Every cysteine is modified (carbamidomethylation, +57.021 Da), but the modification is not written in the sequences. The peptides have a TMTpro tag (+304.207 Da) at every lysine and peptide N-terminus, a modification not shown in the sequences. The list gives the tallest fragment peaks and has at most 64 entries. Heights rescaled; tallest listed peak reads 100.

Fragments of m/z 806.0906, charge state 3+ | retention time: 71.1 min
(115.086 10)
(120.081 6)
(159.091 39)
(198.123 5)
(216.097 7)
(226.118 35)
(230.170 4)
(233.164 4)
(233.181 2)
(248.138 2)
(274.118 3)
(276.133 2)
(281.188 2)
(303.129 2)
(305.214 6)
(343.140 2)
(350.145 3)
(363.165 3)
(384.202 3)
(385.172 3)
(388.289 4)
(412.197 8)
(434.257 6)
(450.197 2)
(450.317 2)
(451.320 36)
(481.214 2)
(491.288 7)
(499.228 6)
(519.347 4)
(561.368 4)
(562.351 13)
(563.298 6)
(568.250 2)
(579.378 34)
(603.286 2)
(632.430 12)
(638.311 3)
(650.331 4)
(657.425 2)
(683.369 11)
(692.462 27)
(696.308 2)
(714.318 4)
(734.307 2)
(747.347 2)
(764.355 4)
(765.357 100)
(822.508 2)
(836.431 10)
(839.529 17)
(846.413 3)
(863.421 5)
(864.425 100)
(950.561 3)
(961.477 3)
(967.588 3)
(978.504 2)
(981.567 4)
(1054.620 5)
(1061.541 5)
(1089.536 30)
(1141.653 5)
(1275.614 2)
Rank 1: EESDVPQWSSQFLQK
How sure: 0.99
PTMs: only the fixed ones | Formula: C96[13C]14H168N22[15N]4O34 | Precursor mass error: -2.8 ppm | Matched intensity: 84% | Backbone bonds with an ion: 14 of 14 | Protein match: Abasic site processing protein HMCES (HMCES, Q96FZ2) | Residues the ladder does not order: none
Assignments: 120.081 imm. F | 159.091 imm. W | 198.123 internal-PQ-CO | 216.097 internal-SQ | 226.118 internal-PQ | 248.138 internal-QF-CO | 274.118 internal-WS | 276.133 internal-QF | 303.129 internal-SSQ | 305.214 cleaved tag | 363.165 internal-SQF | 412.197 internal-PQW | 434.257 b1 | 450.197 internal-SSQF | 451.320 y1 | 499.228 internal-PQWS | 561.368 y2-H2O | 562.351 y2-NH3 | 563.298 b2 | 579.378 y2 | 650.331 b3 | 692.462 y3 | 714.318 internal-PQWSSQ | 747.347 b4-H2O | 765.357 b4 | 822.508 y4-NH3 | 836.431 a5 | 839.529 y4 | 846.413 b5-H2O | 864.425 b5 | 950.561 y5-NH3 | 961.477 b6 | 967.588 y5 | 1054.620 y6 | 1061.541 a7 | 1089.536 b7 | 1141.653 y7 | 1275.614 b8

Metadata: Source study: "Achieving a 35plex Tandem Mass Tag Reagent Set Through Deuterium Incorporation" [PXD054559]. Organism(s): Homo sapiens. The sample: material: cells. The proteins had been digested by trypsin. The experiment used HCD for fragmentation.